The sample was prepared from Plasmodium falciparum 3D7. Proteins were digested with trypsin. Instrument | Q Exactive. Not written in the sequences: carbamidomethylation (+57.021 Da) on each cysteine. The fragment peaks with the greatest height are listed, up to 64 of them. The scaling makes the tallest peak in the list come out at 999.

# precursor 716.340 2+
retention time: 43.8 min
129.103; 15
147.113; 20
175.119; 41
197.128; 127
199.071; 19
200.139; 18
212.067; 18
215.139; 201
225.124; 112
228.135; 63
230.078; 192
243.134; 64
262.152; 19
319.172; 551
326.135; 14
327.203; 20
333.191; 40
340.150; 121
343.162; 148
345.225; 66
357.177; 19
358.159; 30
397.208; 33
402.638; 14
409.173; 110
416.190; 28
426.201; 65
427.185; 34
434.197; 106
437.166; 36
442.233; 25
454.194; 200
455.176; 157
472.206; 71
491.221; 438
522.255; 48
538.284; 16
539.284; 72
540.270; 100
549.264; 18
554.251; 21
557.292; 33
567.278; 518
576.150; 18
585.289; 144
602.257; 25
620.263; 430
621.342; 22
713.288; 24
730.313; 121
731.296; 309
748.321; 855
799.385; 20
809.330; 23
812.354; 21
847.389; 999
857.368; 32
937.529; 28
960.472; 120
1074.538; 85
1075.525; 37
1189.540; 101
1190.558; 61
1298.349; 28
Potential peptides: {"ELDNLVQEGN(deam)GSR": "confident"}
Modifications: deamidation on N10 | Share of listed intensity explained: 83% | Species: Plasmodium falciparum | Neutral mass: 1430.665 Da | Residues the ladder does not order: E1-L2
Fragment matches:
129.103; 15 "?"
147.113; 20 "?"
175.119; 41 "y1"
197.128; 127 "?"
199.071; 19 "?"
200.139; 18 "NL-CO internal"
212.067; 18 "?"
215.139; 201 "a2"
225.124; 112 "b2-H2O"
228.135; 63 "NL internal"
230.078; 192 "DN internal"
243.134; 64 "b2"
262.152; 19 "y2"
319.172; 551 "y3"
326.135; 14 "?"
327.203; 20 "NLV internal"
333.191; 40 "?"
340.150; 121 "b3-H2O"
343.162; 148 "LDN internal"
345.225; 66 "?"
357.177; 19 "VQE internal"
358.159; 30 "b3"
397.208; 33 "?"
402.638; 14 "?"
409.173; 110 "?"
416.190; 28 "y4-H2O"
426.201; 65 "?"
427.185; 34 "?"
434.197; 106 "y4"
437.166; 36 "?"
442.233; 25 "DNLV internal"
454.194; 200 "b4-H2O"
455.176; 157 "b4-NH3"
472.206; 71 "b4"
491.221; 438 "y5"
522.255; 48 "?"
538.284; 16 "?"
539.284; 72 "?"
540.270; 100 "?"
549.264; 18 "?"
554.251; 21 "?"
557.292; 33 "a5"
567.278; 518 "b5-H2O"
576.150; 18 "?"
585.289; 144 "b5"
602.257; 25 "y6-H2O"
620.263; 430 "y6"
621.342; 22 "?"
713.288; 24 "?"
730.313; 121 "y7-H2O"
731.296; 309 "y7-NH3"
748.321; 855 "y7"
799.385; 20 "?"
809.330; 23 "?"
812.354; 21 "?"
847.389; 999 "y8"
857.368; 32 "?"
937.529; 28 "?"
960.472; 120 "y9"
1074.538; 85 "?"
1075.525; 37 "?"
1189.540; 101 "y11"
1190.558; 61 "?"
1298.349; 28 "?"